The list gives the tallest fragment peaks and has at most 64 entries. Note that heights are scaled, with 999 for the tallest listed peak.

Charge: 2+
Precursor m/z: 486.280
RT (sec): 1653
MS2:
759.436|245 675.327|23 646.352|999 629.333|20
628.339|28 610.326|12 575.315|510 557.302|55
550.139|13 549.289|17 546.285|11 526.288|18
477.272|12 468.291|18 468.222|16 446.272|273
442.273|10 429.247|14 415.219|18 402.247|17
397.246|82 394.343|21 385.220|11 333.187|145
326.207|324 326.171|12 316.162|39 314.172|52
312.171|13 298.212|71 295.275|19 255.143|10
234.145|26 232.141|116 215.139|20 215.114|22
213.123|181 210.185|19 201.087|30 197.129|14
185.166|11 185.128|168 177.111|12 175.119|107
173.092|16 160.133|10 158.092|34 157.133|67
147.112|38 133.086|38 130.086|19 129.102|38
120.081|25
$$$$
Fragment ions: 175.119 y1 +R | 232.141 y2 +G | 333.187 y3 +T | 446.272 y4 +L | 575.315 y5 +E | 646.352 y6 +A | 759.436 y7 +L | 213.123 b2 +[+27.9949]-AI | 326.207 b3 +L | 397.246 b4 +A | 526.288 b5 +E | 158.092 y1-17 | 215.114 y2-17 | 316.162 y3-17 | 429.247 y4-17 | 557.302 y5-18 | 628.339 y6-18 | 185.128 a2 | 298.212 a3 | 477.272 p-18^2 | 173.092 int AE-28 | 197.129 int LT-18 | 201.087 int AE | 215.139 int LT | 314.172 int LAE | 415.219 int AELT
Peptide candidates:
- [+27.9949]-AILAELTGR (confidence 90%)
Calculated mass: 970.5447 Da | Intensity explained: 87% | Bond coverage: 7 of 8 | Residues the ladder does not order: A1-I2

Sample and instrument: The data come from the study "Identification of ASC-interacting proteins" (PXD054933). Sample species: Mus musculus. Experimental condition: material: bone marrow-derived macrophages; genotype: wild type; treatment: LPS plus ATP; dose: LPS 500 ng/mL, ATP 5 mM; extract: anti-ASC immunoprecipitation. The peptides result from digestion with trypsin. Tandem mass spectra were obtained on Q Exactive HF by means of HCD fragmentation.